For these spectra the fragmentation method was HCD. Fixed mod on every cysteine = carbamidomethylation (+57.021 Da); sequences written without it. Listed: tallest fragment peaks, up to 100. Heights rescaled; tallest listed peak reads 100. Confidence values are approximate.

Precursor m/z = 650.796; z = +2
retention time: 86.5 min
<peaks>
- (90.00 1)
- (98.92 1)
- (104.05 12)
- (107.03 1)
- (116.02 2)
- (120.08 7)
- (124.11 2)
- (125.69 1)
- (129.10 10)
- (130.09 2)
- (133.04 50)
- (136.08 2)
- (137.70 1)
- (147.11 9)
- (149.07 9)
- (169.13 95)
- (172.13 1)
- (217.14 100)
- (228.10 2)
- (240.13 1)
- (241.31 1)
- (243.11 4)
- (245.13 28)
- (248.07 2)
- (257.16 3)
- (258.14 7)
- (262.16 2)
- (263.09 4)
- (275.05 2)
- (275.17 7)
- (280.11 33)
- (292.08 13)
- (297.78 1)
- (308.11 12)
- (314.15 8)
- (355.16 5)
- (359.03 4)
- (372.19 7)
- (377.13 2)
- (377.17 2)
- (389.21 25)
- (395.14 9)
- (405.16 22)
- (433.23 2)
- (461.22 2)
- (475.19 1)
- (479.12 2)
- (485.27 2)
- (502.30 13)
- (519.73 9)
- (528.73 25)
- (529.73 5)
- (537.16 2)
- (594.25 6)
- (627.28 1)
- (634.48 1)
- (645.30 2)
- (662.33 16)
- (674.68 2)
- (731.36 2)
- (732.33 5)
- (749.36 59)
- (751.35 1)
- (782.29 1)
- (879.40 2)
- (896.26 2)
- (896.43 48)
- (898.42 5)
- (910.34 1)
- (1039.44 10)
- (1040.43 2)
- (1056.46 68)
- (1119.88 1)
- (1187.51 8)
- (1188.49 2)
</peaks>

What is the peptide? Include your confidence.
LMCFSCLNQK
Confidence: 99%
Close rivals: none close

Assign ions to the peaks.
- imm M, 104.05
- imm F, 120.08
- y1-H2O, 129.10
- y1-NH3, 130.09
- imm C(cam), 133.04
- y1, 147.11
- a2, 217.14
- int. NQ, 243.11
- b2, 245.13
- int. SC, 248.07
- y2-H2O, 257.16
- y2-NH3, 258.14
- y2, 275.17
- int. CF-CO, 280.11
- int. MC, 292.08
- int. CF, 308.11
- y3-NH3, 372.19
- int. CFS-H2O, 377.13
- a3, 377.17
- y3, 389.21
- int. CFS, 395.14
- b3, 405.16
- int. SCLN, 475.19
- y4-NH3, 485.27
- y4, 502.30
- y8-H2O++, 519.73
- y8++, 528.73
- y9++, 594.25
- y5-NH3, 645.30
- y5, 662.33
- y6-H2O, 731.36
- y6-NH3, 732.33
- y6, 749.36
- y7-NH3, 879.40
- y7, 896.43
- y8-NH3, 1039.44
- y8, 1056.46
- y9, 1187.51

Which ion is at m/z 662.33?
m/z 662.33 is labelled y5, which refers to the last 5 residues (CLNQK), charge 1+.

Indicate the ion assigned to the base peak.
Ion a2 is the peak at m/z 217.14: the first 2 residues (LM), charge 1+, minus CO.

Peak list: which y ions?
y1, y2, y3, y4, y5, y6, y7, y8 and y9.